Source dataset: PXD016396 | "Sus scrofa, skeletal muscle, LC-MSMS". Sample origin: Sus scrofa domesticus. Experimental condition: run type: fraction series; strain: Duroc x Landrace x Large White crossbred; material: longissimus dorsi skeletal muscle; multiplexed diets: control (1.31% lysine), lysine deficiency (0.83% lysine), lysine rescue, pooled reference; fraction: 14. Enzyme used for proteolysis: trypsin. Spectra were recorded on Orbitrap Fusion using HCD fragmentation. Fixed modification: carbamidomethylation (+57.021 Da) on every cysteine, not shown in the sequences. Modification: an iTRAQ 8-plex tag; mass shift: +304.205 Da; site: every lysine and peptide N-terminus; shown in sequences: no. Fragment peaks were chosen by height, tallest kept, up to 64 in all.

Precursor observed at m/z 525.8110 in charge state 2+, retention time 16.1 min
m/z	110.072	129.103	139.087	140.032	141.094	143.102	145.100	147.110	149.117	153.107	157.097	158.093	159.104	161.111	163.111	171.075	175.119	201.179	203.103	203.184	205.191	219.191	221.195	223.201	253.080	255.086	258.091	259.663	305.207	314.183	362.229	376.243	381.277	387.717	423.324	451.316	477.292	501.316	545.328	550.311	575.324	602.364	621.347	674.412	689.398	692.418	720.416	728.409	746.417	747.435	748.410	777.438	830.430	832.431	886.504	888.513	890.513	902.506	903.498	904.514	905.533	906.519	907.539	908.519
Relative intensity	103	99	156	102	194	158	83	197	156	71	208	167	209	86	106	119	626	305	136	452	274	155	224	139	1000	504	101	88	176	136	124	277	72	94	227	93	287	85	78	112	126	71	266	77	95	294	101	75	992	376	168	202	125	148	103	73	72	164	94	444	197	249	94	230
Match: GSTAVGVR (almost certain, 99%)
Molecular formula: C37[13C]7H79N14[15N]O14; Theoretical neutral mass: 1049.6136 Da; Share of listed intensity explained: 18%; Measured neutral mass: 1049.607 Da
Assignments: 175.12: y(1) | 501.32: y(5) | 602.36: y(6) | 689.40: y(7) | 362.23: b(1) | 550.31: b(3) | 621.35: b(4) | 720.42: b(5) | 777.44: b(6) | 158.09: y(1)-NH3 | 314.18: y(3)-NH3 | 692.42: a(5)